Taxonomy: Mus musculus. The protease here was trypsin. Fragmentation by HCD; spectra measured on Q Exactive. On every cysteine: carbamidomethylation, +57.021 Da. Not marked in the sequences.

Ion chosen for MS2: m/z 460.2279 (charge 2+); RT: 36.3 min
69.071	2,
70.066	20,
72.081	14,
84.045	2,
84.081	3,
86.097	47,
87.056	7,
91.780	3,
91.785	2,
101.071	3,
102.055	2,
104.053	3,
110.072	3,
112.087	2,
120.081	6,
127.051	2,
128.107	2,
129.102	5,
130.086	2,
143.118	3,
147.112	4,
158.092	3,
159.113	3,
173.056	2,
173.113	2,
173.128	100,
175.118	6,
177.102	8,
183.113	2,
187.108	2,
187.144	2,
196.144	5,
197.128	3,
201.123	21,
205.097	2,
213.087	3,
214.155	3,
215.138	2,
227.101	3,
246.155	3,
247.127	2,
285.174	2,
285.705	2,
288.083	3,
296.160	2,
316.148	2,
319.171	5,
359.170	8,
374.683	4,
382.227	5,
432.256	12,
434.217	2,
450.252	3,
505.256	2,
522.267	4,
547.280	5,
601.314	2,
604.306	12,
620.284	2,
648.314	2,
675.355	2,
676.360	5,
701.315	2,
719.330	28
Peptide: SLDGDLSGR (near certain, 99%)
Formula: C36H62N12O16
Calculated monoisotopic mass: 918.4407 Da
Bond coverage: 6 of 8
Taxon: Mus musculus
Peptide ends: one end was not made by the enzyme
Ion assignments: 175.118 y1, 319.171 y3, 432.256 y4, 547.280 y5, 604.306 y6, 719.330 y7, 201.123 b2, 316.148 b3, 158.092 y1-17, 701.315 y7-18, 183.113 b2-18, 173.128 a2, 173.056 internal DG, 288.083 internal DGD, 86.097 immonium L/I, 112.087 immonium R-17